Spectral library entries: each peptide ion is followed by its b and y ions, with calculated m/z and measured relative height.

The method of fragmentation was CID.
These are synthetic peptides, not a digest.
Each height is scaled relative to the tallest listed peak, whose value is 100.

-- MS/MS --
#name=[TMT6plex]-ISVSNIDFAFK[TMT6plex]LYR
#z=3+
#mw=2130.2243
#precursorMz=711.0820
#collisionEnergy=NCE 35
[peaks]
[338.182,2] <y2> | [343.254,8] <b1> | [404.766,2] <y4^2>
[430.286,5] <b2> | [451.266,2] <y3> | [478.300,2] <y5^2>
[513.819,3] <y6^2> | [529.355,6] <b3> | [587.353,100] <y7^2>
[616.387,7] <b4> | [644.866,5] <y8^2> | [701.408,6] <y9^2>
[730.430,8] <b5> | [758.430,4] <y10^2> | [801.946,8] <y11^2>
[808.524,3] <y4> | [840.990,12] <b11^2> | [843.514,4] <b6>
[851.480,6] <y12^2> | [894.996,35] <y13^2> | [897.532,15] <b12^2>
[955.593,4] <y5> | [958.541,57] <b7> | [979.064,20] <b13^2>
[1026.630,3] <y6> | [1105.609,1] <b8> | [1173.698,3] <y7>
[1176.646,2] <b9> | [1288.725,3] <y8>

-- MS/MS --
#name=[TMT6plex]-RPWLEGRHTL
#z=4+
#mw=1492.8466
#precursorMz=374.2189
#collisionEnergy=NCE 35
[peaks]
[132.102,2] <y1> | [193.639,2] <b1^2> | [233.150,7] <y2>
[292.169,41] <y5^2> | [335.205,9] <b3^2> | [356.690,4] <y6^2>
[391.747,6] <b4^2> | [421.242,57] <b8^3> | [454.925,46] <b9^3>
[456.269,100] <b5^2> | [554.799,2] <y9^2> | [562.830,13] <b7^2>

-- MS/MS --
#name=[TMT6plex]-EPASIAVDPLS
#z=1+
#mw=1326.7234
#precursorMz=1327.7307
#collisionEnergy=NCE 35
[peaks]
[527.303,3] <b3> | [614.335,9] <b4> | [727.419,15] <b5>
[798.456,23] <b6> | [897.524,27] <b7> | [969.525,7] <y10>
[1012.551,100] <b8> | [1109.604,2] <b9> | [1222.688,15] <b10>

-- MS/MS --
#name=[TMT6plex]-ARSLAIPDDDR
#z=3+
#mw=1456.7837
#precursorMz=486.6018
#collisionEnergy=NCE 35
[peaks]
[175.119,24] <y1> | [229.158,3] <b2^2> | [272.674,5] <b3^2>
[290.146,47] <y2> | [301.207,2] <b1> | [309.130,7] <y5^2>
[329.216,3] <b4^2> | [364.734,10] <b5^2> | [401.190,1] <y7^2>
[405.173,15] <y3> | [421.276,19] <b6^2> | [457.308,4] <b2>
[469.803,14] <b7^2> | [520.200,5] <y4> | [527.316,33] <b8^2>
[579.299,1] <y10^2> | [584.830,100] <b9^2> | [617.253,21] <y5>
[642.343,96] <b10^2> | [657.424,2] <b4> | [728.462,5] <b5>
[730.337,2] <y6> | [801.374,1] <y7> | [841.546,11] <b6>

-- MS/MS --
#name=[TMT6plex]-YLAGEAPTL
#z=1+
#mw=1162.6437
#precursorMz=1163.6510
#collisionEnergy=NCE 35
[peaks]
[393.234,5] <b1> | [506.318,9] <b2> | [577.355,13] <b3>
[634.376,9] <b4> | [763.419,68] <b5> | [771.425,1] <y8>
[834.456,100] <b6> | [931.509,3] <b7> | [1032.556,11] <b8>

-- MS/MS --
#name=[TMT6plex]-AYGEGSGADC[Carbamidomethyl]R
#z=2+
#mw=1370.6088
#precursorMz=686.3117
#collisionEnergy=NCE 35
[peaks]
[301.207,5] <b1> | [335.150,75] <y2> | [464.271,5] <b2>
[521.214,3] <y4> | [578.235,1] <y5> | [650.335,15] <b4>
[665.267,4] <y6> | [707.356,2] <b5> | [722.289,11] <y7>
[794.388,3] <b6> | [851.410,3] <b7> | [908.353,5] <y9>
[922.447,5] <b8> | [1037.474,100] <b9> | [1071.416,6] <y10>
[1197.504,2] <b10>

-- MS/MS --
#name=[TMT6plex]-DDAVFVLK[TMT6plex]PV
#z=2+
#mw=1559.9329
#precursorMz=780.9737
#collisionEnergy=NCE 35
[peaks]
[345.197,3] <b1> | [460.224,14] <b2> | [531.261,6] <b3>
[572.397,5] <y3> | [630.330,14] <b4> | [673.908,100] <b8^2>
[685.481,7] <y4> | [722.434,5] <b9^2> | [876.466,10] <b6>
[931.618,8] <y6> | [989.551,7] <b7> | [1030.686,2] <y7>
[1101.723,8] <y8> | [1216.750,2] <y9> | [1346.808,1] <b8>

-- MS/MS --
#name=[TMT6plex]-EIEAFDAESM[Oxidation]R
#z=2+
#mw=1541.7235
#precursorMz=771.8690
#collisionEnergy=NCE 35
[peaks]
[359.213,18] <b1> | [472.297,9] <b2> | [601.339,27] <b3>
[609.266,36] <y5> | [672.377,9] <b4> | [934.472,100] <b6>
[1134.552,27] <b8>

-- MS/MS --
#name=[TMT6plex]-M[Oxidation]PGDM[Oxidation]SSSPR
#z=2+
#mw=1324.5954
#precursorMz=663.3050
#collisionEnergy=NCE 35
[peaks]
[377.206,67] <b1> | [646.307,100] <b4> | [680.303,100] <y6>
[949.404,67] <y9>

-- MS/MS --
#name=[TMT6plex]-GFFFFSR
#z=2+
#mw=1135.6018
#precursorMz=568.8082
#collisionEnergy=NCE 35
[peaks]
[175.119,13] <y1> | [262.151,3] <y2> | [287.192,11] <b1>
[409.219,5] <y3> | [434.260,53] <b2> | [556.288,13] <y4>
[581.328,37] <b3> | [703.356,22] <y5> | [728.397,100] <b4>
[850.425,12] <y6> | [875.465,75] <b5> | [962.497,57] <b6>

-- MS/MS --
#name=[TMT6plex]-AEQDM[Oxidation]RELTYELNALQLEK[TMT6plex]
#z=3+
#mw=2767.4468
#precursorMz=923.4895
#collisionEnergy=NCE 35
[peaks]
[376.276,26] <y1> | [430.250,11] <b2> | [505.318,26] <y2>
[618.402,37] <y3> | [673.335,100] <b4> | [741.858,5] <b10^2>
[746.461,37] <y4> | [806.380,16] <b11^2> | [859.545,32] <y5>
[862.922,11] <b12^2> | [896.998,79] <y13^2> | [930.582,11] <y6>
[955.462,47] <b14^2> | [1012.004,42] <b15^2> | [1044.625,37] <y7>
[1048.567,89] <y15^2> | [1076.033,42] <b16^2> | [1132.575,26] <b17^2>
[1157.709,16] <y8> | [1170.109,5] <y17^2> | [1197.096,21] <b18^2>
[1286.752,5] <y9>

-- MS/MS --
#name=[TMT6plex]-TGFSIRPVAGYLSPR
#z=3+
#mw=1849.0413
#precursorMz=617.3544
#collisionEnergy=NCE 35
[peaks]
[175.119,2] <y1> | [236.648,1] <y4^2> | [272.172,4] <y2>
[331.218,4] <b1> | [359.204,5] <y3> | [388.239,3] <b2>
[431.743,1] <y8^2> | [446.266,77] <b6^2> | [472.288,8] <y4>
[480.269,10] <y9^2> | [494.793,2] <b7^2> | [535.308,16] <b3>
[544.327,7] <b8^2> | [558.320,4] <y10^2> | [579.845,6] <b9^2>
[608.356,11] <b10^2> | [622.340,12] <b4> | [635.351,6] <y5>
[658.378,4] <y12^2> | [689.888,41] <b11^2> | [692.373,19] <y6>
[731.912,3] <y13^2> | [735.424,19] <b5> | [746.430,45] <b12^2>
[760.423,19] <y14^2> | [763.410,24] <y7> | [789.946,100] <b13^2>
[838.472,26] <b14^2> | [862.478,6] <y8> | [891.525,2] <b6>
[959.531,86] <y9> | [988.578,1] <b7>